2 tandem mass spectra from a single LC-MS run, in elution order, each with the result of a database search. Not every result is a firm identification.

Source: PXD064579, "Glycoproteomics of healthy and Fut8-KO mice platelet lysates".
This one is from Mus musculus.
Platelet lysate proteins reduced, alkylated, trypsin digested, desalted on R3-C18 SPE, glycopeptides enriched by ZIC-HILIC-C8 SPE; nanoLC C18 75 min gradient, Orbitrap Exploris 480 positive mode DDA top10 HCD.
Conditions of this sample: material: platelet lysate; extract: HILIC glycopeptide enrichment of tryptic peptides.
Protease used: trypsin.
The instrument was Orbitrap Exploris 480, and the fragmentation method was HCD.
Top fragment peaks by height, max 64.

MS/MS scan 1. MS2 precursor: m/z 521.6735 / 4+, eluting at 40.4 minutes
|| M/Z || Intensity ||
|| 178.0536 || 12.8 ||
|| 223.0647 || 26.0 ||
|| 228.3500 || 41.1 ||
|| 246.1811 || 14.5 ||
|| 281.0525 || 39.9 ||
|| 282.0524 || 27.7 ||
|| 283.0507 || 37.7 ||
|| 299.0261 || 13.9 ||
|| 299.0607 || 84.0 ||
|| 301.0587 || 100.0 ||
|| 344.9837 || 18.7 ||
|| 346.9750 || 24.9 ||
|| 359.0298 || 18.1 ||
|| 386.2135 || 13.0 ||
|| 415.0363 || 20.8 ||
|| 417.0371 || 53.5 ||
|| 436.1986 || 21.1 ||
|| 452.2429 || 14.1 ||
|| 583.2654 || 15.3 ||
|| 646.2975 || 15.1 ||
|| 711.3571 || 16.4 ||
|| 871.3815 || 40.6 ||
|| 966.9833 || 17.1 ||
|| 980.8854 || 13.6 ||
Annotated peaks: -
Match: none found
Neutral mass: 2082.665 Da

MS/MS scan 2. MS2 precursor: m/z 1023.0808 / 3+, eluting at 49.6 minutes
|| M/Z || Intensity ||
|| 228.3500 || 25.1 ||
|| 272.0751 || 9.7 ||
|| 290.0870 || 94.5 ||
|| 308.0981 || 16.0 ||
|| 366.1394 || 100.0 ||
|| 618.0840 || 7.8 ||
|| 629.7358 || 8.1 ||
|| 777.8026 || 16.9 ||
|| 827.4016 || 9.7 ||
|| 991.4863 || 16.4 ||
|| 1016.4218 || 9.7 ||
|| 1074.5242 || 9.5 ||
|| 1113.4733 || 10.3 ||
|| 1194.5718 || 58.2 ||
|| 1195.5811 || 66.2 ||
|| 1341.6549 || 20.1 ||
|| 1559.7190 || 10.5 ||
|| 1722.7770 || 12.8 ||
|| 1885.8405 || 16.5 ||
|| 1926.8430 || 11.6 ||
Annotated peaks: -
Match: unassigned
Neutral mass: 3066.221 Da